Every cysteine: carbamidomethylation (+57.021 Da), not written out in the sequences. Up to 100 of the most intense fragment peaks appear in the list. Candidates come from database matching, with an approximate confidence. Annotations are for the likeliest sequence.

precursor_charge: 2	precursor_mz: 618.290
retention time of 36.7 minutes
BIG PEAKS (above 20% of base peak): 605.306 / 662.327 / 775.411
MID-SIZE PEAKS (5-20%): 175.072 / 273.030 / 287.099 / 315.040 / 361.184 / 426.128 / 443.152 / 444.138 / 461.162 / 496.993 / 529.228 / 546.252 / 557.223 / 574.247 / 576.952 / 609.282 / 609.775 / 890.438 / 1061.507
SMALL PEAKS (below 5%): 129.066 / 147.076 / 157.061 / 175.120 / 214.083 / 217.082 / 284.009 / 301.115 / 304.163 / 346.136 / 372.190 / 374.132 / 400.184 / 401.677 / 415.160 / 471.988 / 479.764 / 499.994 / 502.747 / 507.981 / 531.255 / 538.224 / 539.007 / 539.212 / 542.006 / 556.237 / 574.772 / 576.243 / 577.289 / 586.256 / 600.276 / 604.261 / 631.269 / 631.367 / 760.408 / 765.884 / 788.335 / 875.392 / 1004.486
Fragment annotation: y1 +R (175.120); y2 +E (304.163); y3 +G (361.184); y5 +PF (605.306); y6 +G (662.327); y7 +I (775.411); y8 +D (890.438); y9 +N (1004.486); y9++ (502.747); y10 +G (1061.507); y10++ (531.255); y11++ +S (574.772); b2 +SS (175.072); b4 +GN (346.136); b5 +D (461.162); b6 +I (574.247); b7 +G (631.269); b9 +PF (875.392); b2-H2O (157.061); b3-H2O (214.083); b5-H2O (443.152); b5-NH3 (444.138); b6-H2O (556.237); b6-NH3 (557.223); a2 (147.076); a6 (546.252); precursor-H2O++ (609.282); precursor-NH3++ (609.775); internal-GND (287.099); internal-SGND (374.132); internal-GNDI (400.184)
Assignment: SSGNDIGPFGER [high, 99%]
Molecular formula: C51H78N16O20; Share of listed intensity explained: 78%; Bond coverage: 10 of 11; Source protein: BTB/POZ domain-containing protein KCTD3 (KCTD3, Q9Y597); Position in protein: 483-494; Protein's organism: Homo sapiens

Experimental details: Sample organism: Homo sapiens. Dissociation method: HCD.